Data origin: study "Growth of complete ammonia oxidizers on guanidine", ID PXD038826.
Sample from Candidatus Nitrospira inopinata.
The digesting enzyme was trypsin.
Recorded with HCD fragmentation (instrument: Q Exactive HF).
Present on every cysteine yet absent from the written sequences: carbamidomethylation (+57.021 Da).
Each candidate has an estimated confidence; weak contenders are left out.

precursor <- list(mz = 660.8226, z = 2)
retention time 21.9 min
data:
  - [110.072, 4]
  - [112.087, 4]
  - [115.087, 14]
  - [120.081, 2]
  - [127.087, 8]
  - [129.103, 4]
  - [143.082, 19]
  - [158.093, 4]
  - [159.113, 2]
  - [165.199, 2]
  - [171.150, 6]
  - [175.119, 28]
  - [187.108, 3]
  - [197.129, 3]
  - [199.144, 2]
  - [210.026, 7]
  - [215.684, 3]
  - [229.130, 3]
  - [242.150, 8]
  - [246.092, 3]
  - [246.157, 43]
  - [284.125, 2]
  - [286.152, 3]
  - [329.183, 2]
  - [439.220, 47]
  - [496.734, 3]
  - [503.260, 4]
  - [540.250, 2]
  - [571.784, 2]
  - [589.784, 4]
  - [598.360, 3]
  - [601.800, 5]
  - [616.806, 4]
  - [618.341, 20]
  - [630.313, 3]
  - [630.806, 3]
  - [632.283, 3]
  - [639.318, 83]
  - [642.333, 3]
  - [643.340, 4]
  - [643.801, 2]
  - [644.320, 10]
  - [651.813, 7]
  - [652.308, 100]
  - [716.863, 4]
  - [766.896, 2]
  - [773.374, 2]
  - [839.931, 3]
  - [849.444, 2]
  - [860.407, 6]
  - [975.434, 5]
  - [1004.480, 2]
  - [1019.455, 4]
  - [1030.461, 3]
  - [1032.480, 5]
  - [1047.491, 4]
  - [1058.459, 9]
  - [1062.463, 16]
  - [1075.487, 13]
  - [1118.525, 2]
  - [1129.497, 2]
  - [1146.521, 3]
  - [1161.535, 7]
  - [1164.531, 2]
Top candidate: [Carbamyl]-VVSDSMRQEAR (fairly high)
Modified residues: carbamylation on the N-terminus; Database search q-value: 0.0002; Protein match: Sulfatase-modifying factor enzyme-like domain-containing protein (NITINOP_1133, A0A0S4KNT7); Taxon: Candidatus Nitrospira
Labelled peaks: imm. R-17 112.09; a1 115.09; b1 143.08; y1-17 158.09; int. VS-28 159.11; y1 175.12; int. VS 187.11; y2-17 229.13; b2 242.15; y2 246.16; b3 329.18; y7^2+ 439.22; y8^2+ 496.73; y4 503.26; y9^2+ 540.25; y10^2+ 589.78; y5-17 642.33; precursor-18^2+ 651.81; precursor-17^2+ 652.31; y6-17 773.37; y7-17 860.41; y8-17 975.43; a9 1047.49; b9-17 1058.46; y9-17 1062.46; b9 1075.49; a10 1118.53; b10-17 1129.50; b10 1146.52; y10-17 1161.54